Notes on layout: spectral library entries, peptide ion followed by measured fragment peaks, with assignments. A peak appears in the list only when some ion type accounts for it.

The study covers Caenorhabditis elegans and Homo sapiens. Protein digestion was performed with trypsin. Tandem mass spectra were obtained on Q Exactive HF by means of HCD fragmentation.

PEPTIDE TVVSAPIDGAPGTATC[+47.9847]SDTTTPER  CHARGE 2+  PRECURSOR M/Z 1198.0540
m=169.097;h=3[int. AP] m=173.129;h=12[a2] m=175.119;h=14[y1] m=183.149;h=7[int. PI-28] m=187.108;h=2[int. VS] m=201.123;h=20[b2]
m=211.145;h=4[int. PI] m=238.119;h=2[int. SAP-18] m=256.128;h=2[int. SAP] m=300.192;h=6[b3] m=326.171;h=14[int. PID] m=327.169;h=3[int. APGT]
m=369.214;h=8[b4-18] m=383.195;h=6[int. PIDG] m=384.190;h=5[y3-17] m=387.224;h=3[b4] m=401.214;h=100[y3] m=428.215;h=3[int. PGTAT]
m=440.251;h=8[b5-18] m=454.230;h=8[int. PIDGA] m=484.247;h=2[y4-18] m=502.263;h=47[y4] m=585.298;h=2[y5-18] m=603.311;h=25[y5]
m=704.359;h=23[y6] m=801.371;h=3[y7-18] m=819.385;h=21[y7] m=888.408;h=3[y8-18] m=893.480;h=4[b10-18] m=906.419;h=25[y8]
m=1057.406;h=5[y9] m=1229.499;h=2[y11] m=1466.613;h=10[y14-18] m=1484.618;h=42[y14] m=1919.821;h=2[y19-18]
Match confidence: 90%

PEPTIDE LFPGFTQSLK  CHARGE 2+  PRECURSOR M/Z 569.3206
m=84.045;h=6[imm Q-17] m=84.081;h=12[imm K-17] m=86.097;h=100[imm L/I] m=101.072;h=8[imm Q] m=120.081;h=63[imm F] m=127.087;h=5[int. PG-28]
m=129.103;h=20[y1-18] m=130.087;h=14[y1-17] m=147.113;h=25[y1] m=155.082;h=16[int. PG] m=173.129;h=14[int. SL-28] m=183.113;h=3[int. SL-18]
m=201.123;h=7[int. SL] m=233.165;h=39[a2] m=260.197;h=9[y2] m=261.160;h=7[b2] m=302.151;h=6[int. FPG] m=347.230;h=5[y3]
m=430.237;h=3[y8-18^2+] m=439.242;h=49[y8^2+] m=475.289;h=5[y4] m=576.339;h=8[y5] m=723.411;h=10[y6] m=780.426;h=32[y7]
m=859.469;h=3[y8-18] m=877.479;h=24[y8]
Match confidence: 99%

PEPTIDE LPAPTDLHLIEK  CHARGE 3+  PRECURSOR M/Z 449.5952
m=102.055;h=15[imm E] m=110.072;h=100[imm H] m=129.102;h=38[y1-18] m=130.087;h=35[y1-17] m=147.113;h=52[y1] m=183.149;h=25[a2]
m=211.144;h=20[b2] m=258.145;h=46[y2-18] m=276.157;h=15[y2] m=314.133;h=16[int. PTD] m=320.198;h=15[y5^2+] m=364.234;h=9[int. LHL]
m=376.738;h=8[y6^2+] m=389.240;h=10[y3] m=484.775;h=9[y8^2+] m=502.326;h=14[y4] m=533.302;h=60[y9^2+] m=564.277;h=18[int. PTDLH]
m=639.389;h=15[y5] m=752.464;h=10[y6] m=867.489;h=14[y7] m=968.542;h=16[y8]
Match confidence: 99%

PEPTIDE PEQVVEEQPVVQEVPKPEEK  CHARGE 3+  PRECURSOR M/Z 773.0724
m=169.134;h=47[int. PV-28] m=197.129;h=29[int. PV] m=199.108;h=36[a2] m=200.139;h=12[int. QV-28] m=201.124;h=25[int. VE-28] m=226.154;h=33[int. PK]
m=227.103;h=44[b2] m=228.133;h=20[int. QV] m=229.119;h=28[int. VE] m=240.097;h=22[int. EQ-18] m=258.108;h=40[int. EQ] m=258.144;h=19[y2-18]
m=276.157;h=14[y2] m=296.197;h=14[int. PVV] m=327.205;h=9[int. QVV] m=339.165;h=12[int. EQV-18] m=355.161;h=95[b3] m=357.178;h=63[int. EQV]
m=358.163;h=12[int. VEE] m=369.141;h=12[int. EEQ-18] m=387.149;h=14[int. EEQ] m=424.255;h=9[int. QPVV] m=426.236;h=17[a4] m=454.229;h=54[b4]
m=502.251;h=91[y4] m=525.303;h=12[a5] m=553.302;h=61[b5] m=591.819;h=9[y10^2+] m=630.340;h=9[y5] m=652.368;h=11[int. PVVQEV]
m=682.343;h=33[b6] m=689.883;h=30[y12^2+] m=709.385;h=13[y6-18] m=727.401;h=100[y6] m=744.910;h=9[y13-18^2+] m=811.380;h=21[b7]
m=826.463;h=21[y7] m=939.445;h=56[b8] m=955.508;h=26[y8] m=1066.541;h=23[y9-17] m=1083.576;h=28[y9] m=1135.559;h=12[b10]
m=1182.629;h=41[y10] m=1378.755;h=47[y12]
Match confidence: 99%

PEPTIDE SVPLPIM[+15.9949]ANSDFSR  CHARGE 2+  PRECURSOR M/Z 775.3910
m=120.081;h=20[imm F] m=159.113;h=34[a2] m=169.097;h=8[b2-18] m=175.119;h=25[y1] m=187.108;h=17[b2] m=284.161;h=21[b3]
m=358.178;h=21[int. PIM[+15.9949]] m=409.220;h=15[y3] m=528.744;h=8[y9^2+] m=545.271;h=27[y10-64^2+] m=577.269;h=100[y10^2+] m=633.810;h=10[y11^2+]
m=682.337;h=11[y12^2+] m=725.324;h=12[y6] m=796.363;h=23[y7] m=879.396;h=21[y8-64] m=943.395;h=31[y8] m=992.475;h=6[y9-64]
m=1056.482;h=8[y9] m=1089.533;h=61[y10-64] m=1124.540;h=15[b11-17] m=1153.532;h=44[y10] m=1202.617;h=6[y11-64] m=1299.669;h=13[y12-64]
Match confidence: 99%

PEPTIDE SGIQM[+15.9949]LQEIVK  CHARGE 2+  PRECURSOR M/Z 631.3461
m=101.071;h=39[imm Q] m=102.056;h=35[imm E] m=129.103;h=80[y1-18] m=130.087;h=53[y1-17] m=147.113;h=100[y1] m=246.182;h=29[y2]
m=258.145;h=30[b3] m=359.266;h=11[y3] m=371.191;h=14[int. LQE] m=488.309;h=13[y4] m=493.771;h=19[y8-18^2+] m=616.370;h=12[y5]
m=729.455;h=22[y6] m=812.490;h=15[y7-64] m=876.488;h=17[y7] m=987.518;h=11[y8-17]
Match confidence: 99%